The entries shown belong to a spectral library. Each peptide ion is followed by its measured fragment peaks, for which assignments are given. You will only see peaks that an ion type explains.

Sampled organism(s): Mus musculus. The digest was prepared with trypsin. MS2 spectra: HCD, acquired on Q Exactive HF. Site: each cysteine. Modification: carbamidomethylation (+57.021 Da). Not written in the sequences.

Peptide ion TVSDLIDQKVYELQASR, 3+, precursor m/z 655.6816
101.071 | 61 "imm. Q"
102.055 | 26 "imm. E"
136.075 | 112 "imm. Y"
173.128 | 999 "a2"
175.119 | 51 "y1"
201.123 | 265 "b2"
203.067 | 22 "int SD"
229.119 | 30 "int DL"
244.091 | 22 "int DQ"
262.149 | 28 "y2"
288.156 | 23 "b3"
316.149 | 134 "int SDL"
333.188 | 49 "y3"
342.203 | 22 "int DLI"
372.186 | 30 "int DQK"
385.174 | 29 "b4-H2O"
403.179 | 25 "b4"
461.245 | 53 "y4"
471.257 | 25 "int DQKV"
498.249 | 20 "b5-H2O"
574.330 | 89 "y5"
602.321 | 25 "y10-H2O^2+"
602.818 | 25 "y10-NH3^2+"
703.371 | 115 "y6"
866.432 | 195 "y7"
882.957 | 123 "y15^2+"
965.501 | 158 "y8"
1093.597 | 55 "y9"
1336.686 | 67 "y11"
How sure: very high

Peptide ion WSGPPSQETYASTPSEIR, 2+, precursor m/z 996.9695
101.071 | 100 "imm. Q"
127.087 | 275 "int GP-CO"
136.076 | 146 "imm. Y"
155.081 | 251 "int GP"
159.091 | 492 "imm. W"
175.119 | 283 "y1"
288.202 | 297 "y2"
313.126 | 121 "b3-H2O"
539.243 | 97 "int PPSQE"
601.329 | 968 "y5"
702.378 | 334 "y6"
789.406 | 460 "y7"
831.898 | 999 "y15^2+"
1023.508 | 409 "y9"
1124.557 | 480 "y10"
1253.599 | 437 "y11"
1381.665 | 134 "y12"
1468.692 | 127 "y13"
1565.744 | 348 "y14"
How sure: very high

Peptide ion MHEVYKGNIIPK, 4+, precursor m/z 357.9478
110.072 | 180 "imm. H"
129.102 | 731 "y1-H2O"
130.086 | 223 "y1-NH3"
136.076 | 147 "imm. Y"
147.113 | 467 "y1"
226.156 | 188 "y2-H2O"
244.166 | 999 "y2"
269.106 | 386 "b2"
398.148 | 155 "b3"
497.217 | 117 "b4"
660.280 | 141 "b5"
How sure: very high